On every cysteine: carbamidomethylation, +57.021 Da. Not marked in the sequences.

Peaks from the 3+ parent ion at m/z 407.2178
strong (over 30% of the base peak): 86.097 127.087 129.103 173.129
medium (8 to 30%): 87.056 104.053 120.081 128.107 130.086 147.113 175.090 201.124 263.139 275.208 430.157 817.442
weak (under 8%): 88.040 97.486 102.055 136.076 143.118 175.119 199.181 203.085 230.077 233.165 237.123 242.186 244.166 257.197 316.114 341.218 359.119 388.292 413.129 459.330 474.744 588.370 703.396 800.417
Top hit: SIAMNDEAIKK 99%
Modifications: none | Calculated monoisotopic mass: 1218.6278 Da | Share of listed intensity explained: 75% | Bond coverage: 9 of 10 | Measured neutral mass: 1218.632 Da | Order taken from the database: S1-I2
Interpreted peaks: 147.11 -> y1, 275.21 -> y2, 388.29 -> y3, 459.33 -> y4, 588.37 -> y5, 703.40 -> y6, 817.44 -> y7, 474.74 -> y8++, 201.12 -> b2, 129.10 -> y1-H2O, 130.09 -> y1-NH3, 257.20 -> y2-H2O, 800.42 -> y7-NH3, 173.13 -> a2, 244.17 -> a3, 175.09 -> AM-CO internal, 203.09 -> AM internal, 230.08 -> ND internal, 242.19 -> IK internal, 316.11 -> DEA internal, 359.12 -> NDE internal, 430.16 -> NDEA internal, 86.10 -> immonium L/I, 87.06 -> immonium N, 88.04 -> immonium D, 102.06 -> immonium E, 104.05 -> immonium M

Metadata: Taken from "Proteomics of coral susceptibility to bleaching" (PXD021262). Experimental condition: organism: Montipora capitata; material: coral tissue and skeletal matrix. Digested with trypsin. Instrument: Q Exactive, HCD.